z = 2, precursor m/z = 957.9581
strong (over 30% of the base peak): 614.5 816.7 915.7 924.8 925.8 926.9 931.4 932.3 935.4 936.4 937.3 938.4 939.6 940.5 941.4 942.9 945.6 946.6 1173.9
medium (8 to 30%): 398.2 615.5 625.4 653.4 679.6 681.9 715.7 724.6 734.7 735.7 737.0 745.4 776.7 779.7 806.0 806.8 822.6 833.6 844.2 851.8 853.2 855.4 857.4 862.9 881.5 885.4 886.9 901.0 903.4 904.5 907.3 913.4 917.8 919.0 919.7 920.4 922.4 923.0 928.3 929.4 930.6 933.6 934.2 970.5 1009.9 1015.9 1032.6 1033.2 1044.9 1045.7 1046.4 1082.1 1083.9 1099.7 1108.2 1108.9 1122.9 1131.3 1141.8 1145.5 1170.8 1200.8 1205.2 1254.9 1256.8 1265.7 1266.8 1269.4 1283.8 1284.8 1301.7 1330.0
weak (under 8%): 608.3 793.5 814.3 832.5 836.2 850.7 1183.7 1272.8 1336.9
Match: EVENNGVEVETTPSPASR - 99%
Calculated monoisotopic mass: 1913.8967 Da | Precursor error: +2.6 ppm | Share of listed intensity explained: 24% | Protein match: Ubiquitin-conjugating enzyme 32, E2 (UBC32-2, D8RG70) | Location: 192-209 | Taxon: Selaginella moellendorffii
Ions assigned: 614.5 (y6), 625.4 (b6-H2O), 715.7 (y7), 724.6 (b7-H2O), 779.7 (y15^2+), 816.7 (y8), 844.2 (y16^2+), 945.6 (y9), 946.6 (y9 M+1), 970.5 (b9), 1044.9 (y10), 1099.7 (b10), 1173.9 (y11), 1183.7 (b11-NH3), 1200.8 (b11), 1272.8 (y12), 1283.8 (b12-H2O), 1284.8 (b12-H2O M+1), 1301.7 (b12), 1330.0 (y13)

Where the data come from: Organism of origin: Selaginella moellendorffii. Recorded for this sample: run type: fraction series; material: green tissue; extract: native protein extract, size exclusion chromatography; fraction: SEC fraction 06. Enzymatic digestion was performed using trypsin. The spectra were recorded on Orbitrap Fusion Lumos. Fragment m/z values are accurate only to about 0.5.